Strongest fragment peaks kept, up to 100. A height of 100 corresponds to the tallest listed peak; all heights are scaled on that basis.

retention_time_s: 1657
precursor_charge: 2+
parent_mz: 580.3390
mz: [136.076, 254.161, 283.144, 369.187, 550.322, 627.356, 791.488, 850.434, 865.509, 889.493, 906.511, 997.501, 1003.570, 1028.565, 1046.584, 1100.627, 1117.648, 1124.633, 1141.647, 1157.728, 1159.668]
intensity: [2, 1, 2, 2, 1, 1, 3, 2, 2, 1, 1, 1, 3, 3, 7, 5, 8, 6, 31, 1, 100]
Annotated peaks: y6 = 791.488, y7 +D = 906.511, y8 +P = 1003.570, b2 +RP = 254.161, b3 +D = 369.187, b7 = 865.509, b8 +Y = 1028.565, y7-17 = 889.493, p = 1159.668, immonium Y = 136.076
Candidates, best first:
1) RPDLARRYL, probability 0.90
Modifications: none
Molecular formula: C51H86N18O13
Theoretical neutral mass: 1158.6622 Da
Explained intensity: 64%
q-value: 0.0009
Taxon: Homo sapiens
Neutral mass: 1158.663 Da

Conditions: The sample derives from Homo sapiens. Experimental condition: strain: C1R.B*07:02; material: B-lymphoblastoid cells; genotype: transfected with HLA-B*07:02; treatment: uninfected; extract: HLA class I peptides immunopurified with W6/32 antibody; fraction: pool 6. No protease digestion was performed before the peptides were measured. Spectra were acquired on Q Exactive.